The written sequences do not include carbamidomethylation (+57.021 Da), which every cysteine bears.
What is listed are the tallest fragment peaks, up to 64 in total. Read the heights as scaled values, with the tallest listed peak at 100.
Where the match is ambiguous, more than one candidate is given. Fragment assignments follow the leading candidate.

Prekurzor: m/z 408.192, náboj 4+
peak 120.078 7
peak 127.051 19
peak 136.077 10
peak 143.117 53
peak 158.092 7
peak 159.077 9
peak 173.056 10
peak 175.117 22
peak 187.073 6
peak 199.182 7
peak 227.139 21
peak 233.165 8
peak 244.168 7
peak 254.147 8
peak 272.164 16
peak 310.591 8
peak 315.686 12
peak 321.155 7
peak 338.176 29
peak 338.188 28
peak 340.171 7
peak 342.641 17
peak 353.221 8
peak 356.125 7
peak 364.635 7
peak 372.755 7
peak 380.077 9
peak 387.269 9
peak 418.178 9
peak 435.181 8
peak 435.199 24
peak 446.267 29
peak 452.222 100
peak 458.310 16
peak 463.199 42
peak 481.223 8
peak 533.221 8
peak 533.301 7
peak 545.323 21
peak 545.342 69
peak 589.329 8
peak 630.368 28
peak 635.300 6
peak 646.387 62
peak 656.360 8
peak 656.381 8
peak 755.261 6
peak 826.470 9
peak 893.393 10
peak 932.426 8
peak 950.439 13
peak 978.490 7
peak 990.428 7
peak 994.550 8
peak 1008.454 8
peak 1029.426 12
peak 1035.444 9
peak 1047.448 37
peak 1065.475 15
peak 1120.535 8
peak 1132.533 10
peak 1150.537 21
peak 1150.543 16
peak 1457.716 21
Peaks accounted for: -
Top candidate: not identified
Precursor neutral mass: 1628.739 Da

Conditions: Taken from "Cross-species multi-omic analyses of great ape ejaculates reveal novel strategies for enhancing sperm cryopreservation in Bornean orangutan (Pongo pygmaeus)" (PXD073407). The study's record names Pan troglodytes and Pongo pygmaeus. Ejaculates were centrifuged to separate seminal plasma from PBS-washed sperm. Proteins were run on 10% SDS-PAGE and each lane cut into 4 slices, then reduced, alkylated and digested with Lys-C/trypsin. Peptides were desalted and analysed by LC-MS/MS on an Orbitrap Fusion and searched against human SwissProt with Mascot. Recorded for this sample: material: seminal plasma. Digestion: trypsin. Data acquired on Orbitrap Fusion.